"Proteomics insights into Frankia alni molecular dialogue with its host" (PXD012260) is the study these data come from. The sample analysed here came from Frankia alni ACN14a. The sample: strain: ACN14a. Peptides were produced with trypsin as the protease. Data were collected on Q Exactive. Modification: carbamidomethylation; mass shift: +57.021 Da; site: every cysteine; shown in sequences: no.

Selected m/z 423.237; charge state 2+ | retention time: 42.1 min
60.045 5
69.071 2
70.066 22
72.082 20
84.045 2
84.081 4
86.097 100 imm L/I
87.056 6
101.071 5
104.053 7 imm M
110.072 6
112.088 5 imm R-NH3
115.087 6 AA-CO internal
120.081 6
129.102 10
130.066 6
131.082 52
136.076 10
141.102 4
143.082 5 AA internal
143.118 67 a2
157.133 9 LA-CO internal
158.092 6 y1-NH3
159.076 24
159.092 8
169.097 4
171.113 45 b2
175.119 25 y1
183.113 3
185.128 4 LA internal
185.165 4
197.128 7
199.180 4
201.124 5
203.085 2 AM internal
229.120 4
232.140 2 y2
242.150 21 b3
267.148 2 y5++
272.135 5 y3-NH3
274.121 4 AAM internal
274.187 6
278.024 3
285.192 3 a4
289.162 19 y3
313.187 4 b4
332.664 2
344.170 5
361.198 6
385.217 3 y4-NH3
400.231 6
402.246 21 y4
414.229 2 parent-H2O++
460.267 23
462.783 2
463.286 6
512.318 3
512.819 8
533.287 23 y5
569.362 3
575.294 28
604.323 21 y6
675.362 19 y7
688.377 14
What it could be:
1. GLAAMLGGR	99%
Chemical formula: C35H64N12O10S
Calculated monoisotopic mass: 844.4589 Da
Share of listed intensity explained: 56%
Bond coverage: 7 of 8
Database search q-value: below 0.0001
Protein match: Restriction endonuclease type IV Mrr domain-containing protein (FRAAL3325, Q0RKI9)
Protein positions: 70-78
Measured neutral mass: 844.459 Da
Order taken from the database: G1-L2